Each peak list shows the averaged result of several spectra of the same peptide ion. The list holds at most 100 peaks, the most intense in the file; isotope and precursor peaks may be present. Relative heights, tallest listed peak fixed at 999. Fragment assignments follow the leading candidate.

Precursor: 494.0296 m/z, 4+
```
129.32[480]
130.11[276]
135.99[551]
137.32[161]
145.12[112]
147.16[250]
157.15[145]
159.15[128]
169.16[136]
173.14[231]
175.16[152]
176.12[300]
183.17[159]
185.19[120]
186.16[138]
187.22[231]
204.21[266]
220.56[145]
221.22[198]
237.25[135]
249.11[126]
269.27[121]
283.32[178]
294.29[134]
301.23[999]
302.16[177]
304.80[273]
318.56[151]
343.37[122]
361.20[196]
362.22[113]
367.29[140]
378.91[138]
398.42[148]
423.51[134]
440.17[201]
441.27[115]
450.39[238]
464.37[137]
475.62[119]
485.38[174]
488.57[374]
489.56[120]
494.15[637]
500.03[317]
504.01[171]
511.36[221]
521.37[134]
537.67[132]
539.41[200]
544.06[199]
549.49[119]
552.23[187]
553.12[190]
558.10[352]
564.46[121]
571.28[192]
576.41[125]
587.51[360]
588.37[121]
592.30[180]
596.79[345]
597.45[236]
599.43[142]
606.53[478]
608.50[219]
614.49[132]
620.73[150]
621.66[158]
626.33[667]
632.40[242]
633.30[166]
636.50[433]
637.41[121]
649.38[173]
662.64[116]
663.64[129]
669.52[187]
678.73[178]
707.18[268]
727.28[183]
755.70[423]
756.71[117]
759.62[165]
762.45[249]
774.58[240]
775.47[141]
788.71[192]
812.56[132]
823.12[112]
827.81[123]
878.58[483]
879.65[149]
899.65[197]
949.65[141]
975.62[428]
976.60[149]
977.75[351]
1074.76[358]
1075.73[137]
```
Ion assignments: 147.16 is y1; 204.21 is y2; 301.23 is y3; 464.37 is y4; 521.37 is y5; 649.38 is y6; 762.45 is y7; 899.65 is y8; 500.03 is y9^2; 564.46 is y10^2; 669.52 is y12^2; 626.33 is y17^3; 185.19 is b2; 269.27 is b5^2; 636.50 is b6; 367.29 is b7^2; 975.62 is b9; 488.57 is b9^2; 1074.76 is b10; 606.53 is b11^2; 755.70 is b14^2; 186.16 is y2-H2O; 632.40 is y6-NH3; 157.15 is a2; 135.99 is imm Y; 637.41 is b6 13C; 976.60 is b9 13C; 1075.73 is b10 13C
Match: PSVRPVPLEVHIQGYPGK (confidence 99%)
Modified residues: none | Molecular formula: C91H145N25O24 | Theoretical neutral mass: 1972.0894 Da | Bond coverage: 15 of 17 | Residues the ladder does not order: V3-P5

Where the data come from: Source organism: Zea mays. These are HCD spectra. Fragment tolerance: 0.5 m/z.